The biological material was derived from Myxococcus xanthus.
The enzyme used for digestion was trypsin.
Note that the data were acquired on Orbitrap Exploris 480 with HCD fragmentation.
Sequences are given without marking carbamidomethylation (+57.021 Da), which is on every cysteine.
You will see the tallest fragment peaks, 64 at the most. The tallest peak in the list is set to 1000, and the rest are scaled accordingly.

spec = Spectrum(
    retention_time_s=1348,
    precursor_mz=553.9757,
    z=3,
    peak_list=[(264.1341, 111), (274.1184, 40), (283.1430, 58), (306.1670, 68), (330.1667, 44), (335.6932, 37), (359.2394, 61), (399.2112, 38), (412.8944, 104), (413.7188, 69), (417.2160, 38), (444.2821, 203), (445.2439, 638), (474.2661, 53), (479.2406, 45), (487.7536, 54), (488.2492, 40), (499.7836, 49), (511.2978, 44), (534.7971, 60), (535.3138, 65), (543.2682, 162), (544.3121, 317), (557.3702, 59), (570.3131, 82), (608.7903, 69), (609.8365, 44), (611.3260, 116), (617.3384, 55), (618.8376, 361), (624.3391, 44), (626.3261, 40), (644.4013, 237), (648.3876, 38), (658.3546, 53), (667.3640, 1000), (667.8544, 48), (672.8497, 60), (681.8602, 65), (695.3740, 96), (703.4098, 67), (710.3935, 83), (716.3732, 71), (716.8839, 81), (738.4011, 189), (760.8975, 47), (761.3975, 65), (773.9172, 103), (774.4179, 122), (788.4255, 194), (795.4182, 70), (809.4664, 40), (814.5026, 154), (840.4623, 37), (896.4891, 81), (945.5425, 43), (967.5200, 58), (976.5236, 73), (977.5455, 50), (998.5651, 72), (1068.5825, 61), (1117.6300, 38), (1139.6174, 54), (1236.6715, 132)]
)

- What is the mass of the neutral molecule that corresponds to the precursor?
  The m/z less the proton mass (1.00728), all multiplied by 3, is 1658.905 Da.

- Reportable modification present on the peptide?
  No modification to report.

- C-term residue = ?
  K, lysine.

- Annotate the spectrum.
  y5 at 535.3138 | y6 +L at 648.3876 | y9 +AEQ at 976.5236 | y11++ +EK at 617.3384 | y12++ +E at 681.8602 | y13++ +L at 738.4011 | y14++ +A at 773.9172 | y10-NH3++ at 544.3121 | y12-H2O++ at 672.8497 | b6-NH3 at 667.3640 | y14++ isotope at 774.4179

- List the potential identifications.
  LALEEKAEQLSLTSK (confidence 0.99)
Probable co-eluting peptide: TEVPPATASVVHDLAR [z=3] - b3 at 330.1667 | y3 at 359.2394 | y4 at 474.2661 | y5 at 611.3260 | y6 at 710.3935 | y7 at 809.4664 | y8 at 896.4891 | y10 at 1068.5825 | y11 at 1139.6174 | y12 at 1236.6715